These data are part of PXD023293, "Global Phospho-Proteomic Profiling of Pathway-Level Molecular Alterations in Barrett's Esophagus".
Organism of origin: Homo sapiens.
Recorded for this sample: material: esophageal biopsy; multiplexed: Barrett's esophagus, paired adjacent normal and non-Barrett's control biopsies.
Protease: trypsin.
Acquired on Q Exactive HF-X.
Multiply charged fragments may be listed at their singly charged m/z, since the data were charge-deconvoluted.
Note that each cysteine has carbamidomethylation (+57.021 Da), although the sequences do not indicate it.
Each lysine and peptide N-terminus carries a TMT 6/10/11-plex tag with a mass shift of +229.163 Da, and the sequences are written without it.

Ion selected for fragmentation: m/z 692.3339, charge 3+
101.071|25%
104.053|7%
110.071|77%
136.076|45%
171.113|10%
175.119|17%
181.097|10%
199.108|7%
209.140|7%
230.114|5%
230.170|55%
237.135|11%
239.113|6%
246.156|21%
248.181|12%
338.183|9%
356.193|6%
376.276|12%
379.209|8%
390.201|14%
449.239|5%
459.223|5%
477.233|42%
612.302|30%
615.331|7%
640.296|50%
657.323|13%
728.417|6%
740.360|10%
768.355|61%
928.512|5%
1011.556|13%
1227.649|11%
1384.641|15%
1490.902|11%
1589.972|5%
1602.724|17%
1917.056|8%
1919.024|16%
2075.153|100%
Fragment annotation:
- Imm-H, 110.071
- b4, 768.355
- whole tag, 230.170
- b3, 640.296
- Imm-Y, 136.076
- b2, 477.233
- a3, 612.302
- Imm-Q, 101.071
- b12-H2O, 1602.724
- b1, 390.201
- int(VH), 237.135
- int(PT-H2O), 181.097
- a4, 740.360
- int(PT-CO), 171.113
- y3-H2O, 338.183
- int(VH-CO), 209.140
- Imm-M, 104.053
- int(PT), 199.108
- int(HT), 239.113
- y3, 356.193
- a2, 449.239
- b2-H2O, 459.223
Peptide candidates:
* CSYQPTMEGVHTVHVT	fair
Neutral mass: 2073.980 Da